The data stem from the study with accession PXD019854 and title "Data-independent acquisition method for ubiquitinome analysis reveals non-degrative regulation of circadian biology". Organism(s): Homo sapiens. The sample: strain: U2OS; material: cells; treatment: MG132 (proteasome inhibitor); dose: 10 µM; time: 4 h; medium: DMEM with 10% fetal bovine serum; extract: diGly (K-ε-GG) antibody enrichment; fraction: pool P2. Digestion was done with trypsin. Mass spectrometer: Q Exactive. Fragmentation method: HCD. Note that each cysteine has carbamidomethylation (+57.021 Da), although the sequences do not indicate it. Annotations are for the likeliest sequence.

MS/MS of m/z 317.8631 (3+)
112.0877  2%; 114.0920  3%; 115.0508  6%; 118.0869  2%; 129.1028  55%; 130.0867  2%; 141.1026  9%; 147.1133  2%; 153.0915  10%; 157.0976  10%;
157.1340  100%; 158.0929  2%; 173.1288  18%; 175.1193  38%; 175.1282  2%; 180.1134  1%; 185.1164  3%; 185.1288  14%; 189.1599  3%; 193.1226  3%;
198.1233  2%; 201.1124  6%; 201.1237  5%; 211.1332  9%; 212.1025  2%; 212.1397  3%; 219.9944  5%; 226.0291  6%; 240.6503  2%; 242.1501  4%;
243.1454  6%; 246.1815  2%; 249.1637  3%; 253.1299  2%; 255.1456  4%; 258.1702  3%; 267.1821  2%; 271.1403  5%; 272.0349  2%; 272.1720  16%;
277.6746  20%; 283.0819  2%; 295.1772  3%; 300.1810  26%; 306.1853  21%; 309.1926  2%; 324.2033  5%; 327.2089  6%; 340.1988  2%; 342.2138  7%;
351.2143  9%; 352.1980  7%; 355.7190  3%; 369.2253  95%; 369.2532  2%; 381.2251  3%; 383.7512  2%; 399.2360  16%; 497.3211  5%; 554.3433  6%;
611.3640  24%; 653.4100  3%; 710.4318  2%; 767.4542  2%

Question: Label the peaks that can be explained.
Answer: 175.1193 = y1 +R, 272.1720 = y2 +P, 369.2253 = y3 +P, 185.1164 = y3^2+, 611.3640 = y4 +K[GG], 306.1853 = y4^2+, 710.4318 = y5 +V, 355.7190 = y5^2+, 767.4542 = y6 +G, 185.1288 = b2 +AI, 242.1501 = b3 +G, 158.0929 = y1-NH3, 255.1456 = y2-NH3, 351.2143 = y3-H2O, 352.1980 = y3-NH3, 157.1340 = a2, 129.1028 = internal GV-CO, 157.0976 = internal GV, 340.1988 = internal K[GG]P, 342.2138 = internal VK[GG], 399.2360 = internal GVK[GG], 112.0877 = Imm-R-NH3

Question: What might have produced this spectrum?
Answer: AIGVK[GG]PPR - secure

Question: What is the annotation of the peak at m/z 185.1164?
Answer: The ion at m/z 185.1164 is y3^2+, corresponding to the last 3 residues (PPR), charge 2+.

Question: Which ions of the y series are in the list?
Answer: y1, y2, y3, y4, y5 and y6.

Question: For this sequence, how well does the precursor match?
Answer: Calculated m/z 317.8627 implies an error of +1.4 ppm.